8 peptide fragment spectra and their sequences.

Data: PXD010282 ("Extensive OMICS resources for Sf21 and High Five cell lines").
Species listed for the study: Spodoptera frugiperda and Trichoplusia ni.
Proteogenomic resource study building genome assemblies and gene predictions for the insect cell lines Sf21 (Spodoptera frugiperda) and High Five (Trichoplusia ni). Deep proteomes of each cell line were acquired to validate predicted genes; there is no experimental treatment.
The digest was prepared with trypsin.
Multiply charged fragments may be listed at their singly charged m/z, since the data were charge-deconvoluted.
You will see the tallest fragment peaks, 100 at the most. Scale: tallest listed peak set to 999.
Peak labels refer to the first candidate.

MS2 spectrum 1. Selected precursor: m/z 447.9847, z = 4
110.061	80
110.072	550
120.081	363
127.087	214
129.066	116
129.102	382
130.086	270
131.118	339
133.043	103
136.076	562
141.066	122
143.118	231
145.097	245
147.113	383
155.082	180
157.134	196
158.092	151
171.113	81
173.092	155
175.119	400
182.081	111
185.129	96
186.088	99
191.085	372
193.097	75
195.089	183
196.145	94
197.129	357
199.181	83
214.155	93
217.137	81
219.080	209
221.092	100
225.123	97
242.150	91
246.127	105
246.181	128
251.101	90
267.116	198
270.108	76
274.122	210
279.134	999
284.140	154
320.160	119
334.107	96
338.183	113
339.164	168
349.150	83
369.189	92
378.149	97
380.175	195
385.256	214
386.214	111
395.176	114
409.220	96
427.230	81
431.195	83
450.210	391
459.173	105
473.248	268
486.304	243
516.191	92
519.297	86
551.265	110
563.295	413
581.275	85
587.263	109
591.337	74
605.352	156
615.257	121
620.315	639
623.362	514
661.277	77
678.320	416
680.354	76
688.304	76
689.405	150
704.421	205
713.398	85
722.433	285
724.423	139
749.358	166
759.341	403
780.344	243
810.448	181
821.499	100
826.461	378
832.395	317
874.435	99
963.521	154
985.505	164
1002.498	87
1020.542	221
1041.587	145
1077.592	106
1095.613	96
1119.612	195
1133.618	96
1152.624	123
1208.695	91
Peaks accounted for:
- 147.113: y1
- 246.181: y2
- 519.297: y4
- 689.405: y6
- 826.461: y7
- 963.521: y8
- 1020.542: y9
- 1119.612: y10
- 242.150: b2
- 427.230: b4
- 129.102: y1-H2O
- 130.086: y1-NH3
- 225.123: b2-NH3
- 338.183: b3-H2O
- 339.164: b3-NH3
- 409.220: b4-H2O
- 214.155: a2
- 110.072: imm(H)
- 133.043: imm(C(cam))
Sequence: QLNADGAVGHHAVC(cam)LVK
Est. probability: 0.99
Elemental formula: C76H125N25O23S | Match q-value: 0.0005 | Measured neutral mass: 1787.910 Da

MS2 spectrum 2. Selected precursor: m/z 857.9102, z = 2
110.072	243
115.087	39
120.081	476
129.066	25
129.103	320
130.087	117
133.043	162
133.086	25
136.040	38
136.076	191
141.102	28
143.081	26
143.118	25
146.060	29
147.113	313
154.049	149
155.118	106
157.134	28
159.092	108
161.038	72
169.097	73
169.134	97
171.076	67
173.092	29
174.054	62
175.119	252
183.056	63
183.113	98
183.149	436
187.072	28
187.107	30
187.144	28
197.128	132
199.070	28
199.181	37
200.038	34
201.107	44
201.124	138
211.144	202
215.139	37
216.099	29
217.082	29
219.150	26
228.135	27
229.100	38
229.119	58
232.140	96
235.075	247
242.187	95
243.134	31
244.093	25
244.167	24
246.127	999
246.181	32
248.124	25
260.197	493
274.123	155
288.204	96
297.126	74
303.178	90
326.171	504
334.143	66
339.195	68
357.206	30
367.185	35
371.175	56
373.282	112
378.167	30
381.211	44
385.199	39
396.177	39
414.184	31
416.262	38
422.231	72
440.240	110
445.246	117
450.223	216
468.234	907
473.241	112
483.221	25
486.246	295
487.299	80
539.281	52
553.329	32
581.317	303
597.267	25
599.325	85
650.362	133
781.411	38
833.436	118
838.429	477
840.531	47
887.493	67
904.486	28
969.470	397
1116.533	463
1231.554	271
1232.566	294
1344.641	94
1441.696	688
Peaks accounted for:
- 175.119: y1
- 232.140: y2
- 303.178: y3
- 416.262: y4
- 487.299: y5
- 650.362: y6
- 838.429: y8
- 969.470: y9
- 1116.533: y10
- 1231.554: y11
- 1344.641: y12
- 1441.696: y13
- 274.123: b2
- 371.175: b3
- 133.043: a1
- 246.127: a2
- 326.171: internal PLD
- 473.241: internal PLDF
- 120.081: imm(F)
- 136.076: imm(Y)
- 1232.566: y11 isotope
Sequence: C(cam)LPLDFMGMYALAGR
Est. probability: 0.99
Elemental formula: C76H119N19O20S3 | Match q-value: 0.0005 | Measured neutral mass: 1713.806 Da

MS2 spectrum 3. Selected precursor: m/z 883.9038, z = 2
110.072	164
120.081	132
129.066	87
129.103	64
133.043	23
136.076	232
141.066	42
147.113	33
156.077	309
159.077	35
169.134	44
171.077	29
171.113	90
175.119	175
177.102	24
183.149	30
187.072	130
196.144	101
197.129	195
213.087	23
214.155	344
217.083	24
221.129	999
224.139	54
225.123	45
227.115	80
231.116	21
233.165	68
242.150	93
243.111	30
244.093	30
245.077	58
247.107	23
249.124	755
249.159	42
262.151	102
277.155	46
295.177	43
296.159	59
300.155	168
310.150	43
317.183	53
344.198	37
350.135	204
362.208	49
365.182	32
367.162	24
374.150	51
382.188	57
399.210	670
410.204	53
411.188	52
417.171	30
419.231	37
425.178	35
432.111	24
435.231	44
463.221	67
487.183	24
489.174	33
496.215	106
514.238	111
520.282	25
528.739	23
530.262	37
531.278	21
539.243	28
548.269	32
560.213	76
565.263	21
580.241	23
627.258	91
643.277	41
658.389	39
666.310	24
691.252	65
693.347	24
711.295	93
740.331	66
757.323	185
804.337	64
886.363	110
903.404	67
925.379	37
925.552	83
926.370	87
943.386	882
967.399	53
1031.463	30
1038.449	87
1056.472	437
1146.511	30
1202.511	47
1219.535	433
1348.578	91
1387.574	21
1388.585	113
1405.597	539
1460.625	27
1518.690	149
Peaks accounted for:
- 175.119: y1
- 262.151: y2
- 399.210: y3
- 514.238: y4
- 643.277: y5
- 757.323: y6
- 886.363: y7
- 943.386: y8
- 1056.472: y9
- 528.739: y9^2
- 1219.535: y10
- 1348.578: y11
- 1405.597: y12
- 1518.690: y13
- 249.124: b2
- 362.208: b3
- 419.231: b4
- 548.269: b5
- 382.188: y3-NH3
- 925.379: y8-H2O
- 1202.511: y10-NH3
- 231.116: b2-H2O
- 344.198: b3-H2O
- 530.262: b5-H2O
- 221.129: a2
- 159.077: internal GE-CO
- 171.113: internal IG
- 187.072: internal GE
- 217.083: internal ED-CO
- 244.093: internal EN
- 245.077: internal ED
- 249.159: internal YL-CO
- 277.155: internal YL
- 300.155: internal IGE
- 350.135: internal GEY
- 463.221: internal IGEY
- 110.072: imm(H)
- 120.081: imm(F)
- 136.076: imm(Y)
Sequence: TFIGEYLGENEDHSR
Est. probability: 0.99
Elemental formula: C76H111N21O28 | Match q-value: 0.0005 | Source protein: Brefeldin A-inhibited guanine nucleotide-exchange protein 1 isoform X1 (LOC118272918, A0A2H1V359) | Residues: 677-691 | Organism: Spodoptera frugiperda | Measured neutral mass: 1765.793 Da

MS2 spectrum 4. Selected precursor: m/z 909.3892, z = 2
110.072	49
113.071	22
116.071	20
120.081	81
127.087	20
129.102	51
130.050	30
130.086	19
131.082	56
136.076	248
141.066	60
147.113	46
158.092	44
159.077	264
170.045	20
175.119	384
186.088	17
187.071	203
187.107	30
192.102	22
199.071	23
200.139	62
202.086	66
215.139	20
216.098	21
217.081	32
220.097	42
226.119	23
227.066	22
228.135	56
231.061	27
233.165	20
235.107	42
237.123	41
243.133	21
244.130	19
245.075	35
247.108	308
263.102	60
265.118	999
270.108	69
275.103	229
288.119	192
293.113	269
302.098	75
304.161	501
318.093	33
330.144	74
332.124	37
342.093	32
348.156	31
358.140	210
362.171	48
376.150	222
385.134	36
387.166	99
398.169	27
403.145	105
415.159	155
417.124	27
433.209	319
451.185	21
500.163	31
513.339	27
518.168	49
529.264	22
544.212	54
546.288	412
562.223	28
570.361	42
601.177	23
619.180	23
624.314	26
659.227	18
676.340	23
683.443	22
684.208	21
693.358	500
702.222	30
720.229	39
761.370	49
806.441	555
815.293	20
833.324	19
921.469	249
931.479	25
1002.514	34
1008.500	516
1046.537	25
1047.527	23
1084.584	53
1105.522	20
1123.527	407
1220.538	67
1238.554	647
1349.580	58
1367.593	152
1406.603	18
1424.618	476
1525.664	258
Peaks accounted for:
- 175.119: y1
- 304.161: y2
- 546.288: y4
- 693.358: y5
- 806.441: y6
- 921.469: y7
- 1008.500: y8
- 1123.527: y9
- 1238.554: y10
- 1367.593: y11
- 1424.618: y12
- 1525.664: y13
- 293.113: b2
- 451.185: b4
- 158.092: y1-NH3
- 529.264: y4-NH3
- 1105.522: y9-H2O
- 1220.538: y10-H2O
- 1349.580: y11-H2O
- 1406.603: y12-H2O
- 275.103: b2-H2O
- 376.150: b3-H2O
- 265.118: a2
- 131.082: internal TG-CO
- 141.066: internal TG-H2O
- 159.077: internal TG
- 187.071: internal GE
- 215.139: internal LE-CO
- 217.081: internal ED-CO
- 227.066: internal ED-H2O
- 231.061: internal DD
- 243.133: internal LE
- 245.075: internal ED
- 270.108: internal TGE-H2O
- 288.119: internal TGE
- 302.098: internal GED
- 318.093: internal DDS
- 403.145: internal TGED
- 417.124: internal GEDD
- 120.081: imm(F)
- 136.076: imm(Y)
Sequence: EYTGEDDSDLFLEER
Est. probability: 0.99
Elemental formula: C77H112N18O33 | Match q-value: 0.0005 | Source protein: Exportin-1 (LOC118265323, A0A0S2MU13) | Residues: 1014-1028 | Organism: Spodoptera frugiperda | Measured neutral mass: 1816.764 Da

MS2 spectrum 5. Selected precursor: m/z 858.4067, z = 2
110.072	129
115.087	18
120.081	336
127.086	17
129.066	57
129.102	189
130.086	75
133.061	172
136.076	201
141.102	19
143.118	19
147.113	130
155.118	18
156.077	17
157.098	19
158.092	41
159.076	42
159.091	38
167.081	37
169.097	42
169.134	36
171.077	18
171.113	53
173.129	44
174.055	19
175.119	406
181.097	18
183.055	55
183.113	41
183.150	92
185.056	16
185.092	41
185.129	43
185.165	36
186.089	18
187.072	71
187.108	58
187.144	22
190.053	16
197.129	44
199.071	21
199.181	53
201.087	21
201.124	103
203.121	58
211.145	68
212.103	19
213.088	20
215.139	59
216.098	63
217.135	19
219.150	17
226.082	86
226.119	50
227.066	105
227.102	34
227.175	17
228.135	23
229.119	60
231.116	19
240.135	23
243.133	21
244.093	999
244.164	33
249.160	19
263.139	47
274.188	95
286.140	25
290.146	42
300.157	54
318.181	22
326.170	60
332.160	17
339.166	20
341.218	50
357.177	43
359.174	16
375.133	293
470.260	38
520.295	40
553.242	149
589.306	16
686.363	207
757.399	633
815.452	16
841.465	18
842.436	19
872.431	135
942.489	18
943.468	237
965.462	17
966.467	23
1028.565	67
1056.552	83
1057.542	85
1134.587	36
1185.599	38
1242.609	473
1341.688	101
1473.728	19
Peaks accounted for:
- 175.119: y1
- 290.146: y2
- 589.306: y4
- 686.363: y5
- 757.399: y6
- 872.431: y7
- 943.468: y8
- 1056.552: y9
- 1185.599: y10
- 1242.609: y11
- 1341.688: y12
- 244.093: b2
- 375.133: b3
- 158.092: y1-NH3
- 226.082: b2-H2O
- 227.066: b2-NH3
- 216.098: a2
- 129.102: internal VG-CO
- 141.102: internal AP-CO
- 157.098: internal VG
- 159.076: internal GE-CO
- 169.097: internal AP
- 183.150: internal PL-CO
- 185.129: internal LA
- 187.072: internal GE
- 203.121: internal MV-CO
- 211.145: internal PL
- 215.139: internal EL-CO
- 231.116: internal MV
- 243.133: internal EL
- 286.140: internal VGE
- 300.157: internal GEL
- 359.174: internal QMV
- 159.091: imm(W)
Sequence: DQMVGELADAPLWDR
Est. probability: 0.99
Elemental formula: C74H114N20O25S | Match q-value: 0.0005 | Measured neutral mass: 1714.799 Da

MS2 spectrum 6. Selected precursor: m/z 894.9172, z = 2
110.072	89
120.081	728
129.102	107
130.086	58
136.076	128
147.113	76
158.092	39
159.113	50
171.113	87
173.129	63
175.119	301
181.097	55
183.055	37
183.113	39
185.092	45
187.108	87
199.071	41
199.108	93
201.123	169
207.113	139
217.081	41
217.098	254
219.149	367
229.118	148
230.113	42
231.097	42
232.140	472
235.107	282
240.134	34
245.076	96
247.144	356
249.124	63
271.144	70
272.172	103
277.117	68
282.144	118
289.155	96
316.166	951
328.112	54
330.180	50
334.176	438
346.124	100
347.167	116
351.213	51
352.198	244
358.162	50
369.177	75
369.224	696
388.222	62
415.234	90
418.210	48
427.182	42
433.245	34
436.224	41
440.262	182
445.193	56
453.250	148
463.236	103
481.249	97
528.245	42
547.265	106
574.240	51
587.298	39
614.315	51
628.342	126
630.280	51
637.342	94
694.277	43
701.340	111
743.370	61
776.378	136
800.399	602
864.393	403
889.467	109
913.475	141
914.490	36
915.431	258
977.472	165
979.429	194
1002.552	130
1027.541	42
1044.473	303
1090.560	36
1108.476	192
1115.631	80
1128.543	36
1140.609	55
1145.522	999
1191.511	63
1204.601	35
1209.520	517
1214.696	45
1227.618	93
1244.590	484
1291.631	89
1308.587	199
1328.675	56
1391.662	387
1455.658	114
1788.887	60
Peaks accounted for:
- 175.119: y1
- 272.172: y2
- 369.224: y3
- 440.262: y4
- 587.298: y5
- 701.340: y6
- 979.429: y8
- 1108.476: y9
- 1209.520: y10
- 1308.587: y11
- 1455.658: y12
- 235.107: b2
- 334.176: b3
- 481.249: b4
- 158.092: y1-NH3
- 351.213: y3-H2O
- 352.198: y3-NH3
- 637.342: y6-CH4SO
- 915.431: y8-CH4SO
- 1044.473: y9-CH4SO
- 1145.522: y10-CH4SO
- 1191.511: y10-H2O
- 1244.590: y11-CH4SO
- 1391.662: y12-CH4SO
- 217.098: b2-H2O
- 316.166: b3-H2O
- 463.236: b4-H2O
- 207.113: a2
- 453.250: a4
- 159.113: internal SV-CO
- 173.129: internal VT-CO
- 183.113: internal VT-H2O
- 187.108: internal SV
- 201.123: internal VT
- 217.081: internal ED-CO
- 219.149: internal VF-CO
- 231.097: internal TE
- 245.076: internal ED
- 247.144: internal VF
- 328.112: internal TED-H2O
- 346.124: internal TED
- 433.245: internal SVFV
- 445.193: internal VTED
- 120.081: imm(F)
- 136.076: imm(Y)
Sequence: FSVFVTEDYNM(ox)APPR
Est. probability: 0.99
Elemental formula: C81H117N19O25S | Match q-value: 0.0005 | Measured neutral mass: 1787.820 Da

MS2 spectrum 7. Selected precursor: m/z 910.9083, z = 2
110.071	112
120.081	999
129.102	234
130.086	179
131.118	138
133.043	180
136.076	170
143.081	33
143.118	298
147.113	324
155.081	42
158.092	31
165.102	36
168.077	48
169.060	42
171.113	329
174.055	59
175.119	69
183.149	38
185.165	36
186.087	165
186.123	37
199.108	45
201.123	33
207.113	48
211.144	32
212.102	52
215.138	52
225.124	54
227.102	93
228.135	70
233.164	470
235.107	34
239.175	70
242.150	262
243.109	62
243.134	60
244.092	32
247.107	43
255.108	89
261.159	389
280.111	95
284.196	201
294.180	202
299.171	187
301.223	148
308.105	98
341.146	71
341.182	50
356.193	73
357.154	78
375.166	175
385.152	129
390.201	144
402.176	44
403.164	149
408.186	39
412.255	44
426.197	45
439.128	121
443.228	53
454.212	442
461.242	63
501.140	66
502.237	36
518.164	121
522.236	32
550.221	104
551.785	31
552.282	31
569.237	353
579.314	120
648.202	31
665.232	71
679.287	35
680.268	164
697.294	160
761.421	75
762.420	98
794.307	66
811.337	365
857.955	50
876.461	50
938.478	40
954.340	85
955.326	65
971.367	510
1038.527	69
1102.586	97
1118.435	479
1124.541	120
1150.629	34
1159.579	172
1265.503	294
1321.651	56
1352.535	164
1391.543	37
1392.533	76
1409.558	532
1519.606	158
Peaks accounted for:
- 147.113: y1
- 294.180: y2
- 454.212: y3
- 569.237: y4
- 697.294: y5
- 811.337: y6
- 971.367: y7
- 1118.435: y8
- 1265.503: y9
- 1352.535: y10
- 1409.558: y11
- 171.113: b2
- 284.196: b3
- 412.255: b4
- 129.102: y1-H2O
- 130.086: y1-NH3
- 679.287: y5-H2O
- 680.268: y5-NH3
- 794.307: y6-NH3
- 954.340: y7-NH3
- 1391.543: y11-H2O
- 1392.533: y11-NH3
- 1519.606: y12-H2O
- 143.118: a2
- 158.092: internal QG-CO
- 186.087: internal QG
- 207.113: internal SF-CO
- 235.107: internal SF
- 242.150: internal IQ
- 243.109: internal NQ
- 244.092: internal QD
- 280.111: internal FC(cam)-CO
- 299.171: internal GIQ
- 308.105: internal FC(cam)
- 356.193: internal GIQG
- 518.164: internal C(cam)NQD
- 120.081: imm(F)
- 133.043: imm(C(cam))
Sequence: LGIQGSFFC(cam)NQDC(cam)FK
Est. probability: 0.99
Elemental formula: C80H117N21O24S2 | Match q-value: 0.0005 | Measured neutral mass: 1819.802 Da

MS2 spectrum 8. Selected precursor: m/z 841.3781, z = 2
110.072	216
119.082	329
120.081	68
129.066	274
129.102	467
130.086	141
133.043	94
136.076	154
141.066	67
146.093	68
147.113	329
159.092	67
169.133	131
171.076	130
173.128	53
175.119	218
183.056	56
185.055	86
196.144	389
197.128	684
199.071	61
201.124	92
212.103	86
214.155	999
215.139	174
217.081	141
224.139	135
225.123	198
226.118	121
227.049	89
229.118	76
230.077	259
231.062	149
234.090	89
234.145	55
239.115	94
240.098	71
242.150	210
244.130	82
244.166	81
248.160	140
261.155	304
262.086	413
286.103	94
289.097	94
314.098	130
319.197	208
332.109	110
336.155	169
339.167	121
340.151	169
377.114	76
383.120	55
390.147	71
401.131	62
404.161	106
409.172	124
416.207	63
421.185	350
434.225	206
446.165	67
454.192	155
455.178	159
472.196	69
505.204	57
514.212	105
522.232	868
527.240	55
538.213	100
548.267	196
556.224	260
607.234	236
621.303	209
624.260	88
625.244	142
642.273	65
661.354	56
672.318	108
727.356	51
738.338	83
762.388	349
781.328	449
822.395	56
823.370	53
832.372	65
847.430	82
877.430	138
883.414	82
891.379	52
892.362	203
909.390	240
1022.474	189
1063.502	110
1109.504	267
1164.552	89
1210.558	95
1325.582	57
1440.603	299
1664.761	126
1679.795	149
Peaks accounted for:
- 147.113: y1
- 261.155: y2
- 421.185: y3
- 522.232: y4
- 621.303: y5
- 781.328: y6
- 909.390: y7
- 1022.474: y8
- 1109.504: y9
- 1210.558: y10
- 1325.582: y11
- 1440.603: y12
- 242.150: b2
- 472.196: b4
- 129.102: y1-H2O
- 130.086: y1-NH3
- 244.130: y2-NH3
- 404.161: y3-NH3
- 505.204: y4-NH3
- 891.379: y7-H2O
- 892.362: y7-NH3
- 224.139: b2-H2O
- 225.123: b2-NH3
- 339.167: b3-H2O
- 340.151: b3-NH3
- 454.192: b4-H2O
- 455.178: b4-NH3
- 556.224: b5-NH3
- 642.273: b6-H2O
- 883.414: b8-H2O
- 214.155: a2
- 832.372: prec-H2O^2
- 173.128: internal SL-CO
- 199.071: internal DT-H2O
- 201.124: internal SL
- 217.081: internal DT
- 229.118: internal ID
- 231.062: internal DD
- 234.090: internal TC(cam)-CO
- 262.086: internal TC(cam)
- 289.097: internal QC(cam)
- 314.098: internal DDT-H2O
- 332.109: internal DDT
- 133.043: imm(C(cam))
Sequence: QIDDTSLQC(cam)VTC(cam)NK
Est. probability: 0.99
Elemental formula: C66H112N20O27S2 | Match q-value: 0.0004 | Source protein: Uncharacterized protein LOC118270667 (LOC118270667, A0A9R0EWV4) | Residues: 166-179 | Organism: Spodoptera frugiperda | Measured neutral mass: 1680.742 Da